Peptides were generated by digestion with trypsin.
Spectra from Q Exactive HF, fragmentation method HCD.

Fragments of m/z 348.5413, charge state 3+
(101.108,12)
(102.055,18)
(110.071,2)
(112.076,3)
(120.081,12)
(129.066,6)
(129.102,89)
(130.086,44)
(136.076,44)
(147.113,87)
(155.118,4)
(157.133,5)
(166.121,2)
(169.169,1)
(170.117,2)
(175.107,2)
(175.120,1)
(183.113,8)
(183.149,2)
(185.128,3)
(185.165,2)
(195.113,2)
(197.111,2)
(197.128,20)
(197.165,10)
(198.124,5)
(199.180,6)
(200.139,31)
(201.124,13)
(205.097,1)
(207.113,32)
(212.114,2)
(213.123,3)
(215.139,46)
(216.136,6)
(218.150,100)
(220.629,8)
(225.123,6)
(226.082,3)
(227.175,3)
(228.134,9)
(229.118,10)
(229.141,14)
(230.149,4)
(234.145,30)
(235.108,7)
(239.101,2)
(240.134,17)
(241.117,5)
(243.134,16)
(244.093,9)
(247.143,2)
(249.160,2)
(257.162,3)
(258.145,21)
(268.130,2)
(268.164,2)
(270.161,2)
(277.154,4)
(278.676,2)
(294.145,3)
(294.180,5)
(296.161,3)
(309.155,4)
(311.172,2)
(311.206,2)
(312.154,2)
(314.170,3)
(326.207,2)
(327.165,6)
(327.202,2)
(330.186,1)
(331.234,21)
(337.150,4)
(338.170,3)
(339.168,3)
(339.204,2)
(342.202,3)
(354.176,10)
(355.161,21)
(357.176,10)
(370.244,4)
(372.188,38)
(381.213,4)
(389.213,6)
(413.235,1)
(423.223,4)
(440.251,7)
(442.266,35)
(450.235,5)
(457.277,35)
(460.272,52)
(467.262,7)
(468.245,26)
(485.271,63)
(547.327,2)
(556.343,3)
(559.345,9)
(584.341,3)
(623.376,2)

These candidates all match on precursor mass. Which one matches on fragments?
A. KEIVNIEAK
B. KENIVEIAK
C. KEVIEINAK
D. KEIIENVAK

B, which is KENIVEIAK. Matched b and y ions stand at 5 for A, 10 for B, 3 for C and 4 for D.

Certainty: almost certain, 99%
Peak assignments: a1+ = 101.11 | E immonium = 102.06 | y1-H2O+ = 129.10 | y1-NH3+ = 130.09 | y1+ = 147.11 | int. IA-CO = 157.13 | y3++ = 166.12 | int. IA = 185.13 | y2-H2O+ = 200.14 | y2-NH3+ = 201.12 | int. EI-CO = 215.14 | y2+ = 218.15 | int. EI-H2O = 225.12 | int. EN-H2O = 226.08 | int. NI = 228.13 | int. VE = 229.12 | a2+ = 230.15 | b2-H2O+ = 240.13 | b2-NH3+ = 241.12 | int. EI = 243.13 | int. EN = 244.09 | b2+ = 258.15 | int. EIA-H2O = 296.16 | int. EIA = 314.17 | int. NIV = 327.20 | y3+ = 331.23 | int. ENI-H2O = 339.17 | int. IVE = 342.20 | b3-H2O+ = 354.18 | b3-NH3+ = 355.16 | int. ENI = 357.18 | b3+ = 372.19 | b8-H2O++ = 440.25 | y4-H2O+ = 442.27 | a4+ = 457.28 | y4+ = 460.27 | b4-H2O+ = 467.26 | b4-NH3+ = 468.25 | b4+ = 485.27 | a5+ = 556.34 | y5+ = 559.35 | b5+ = 584.34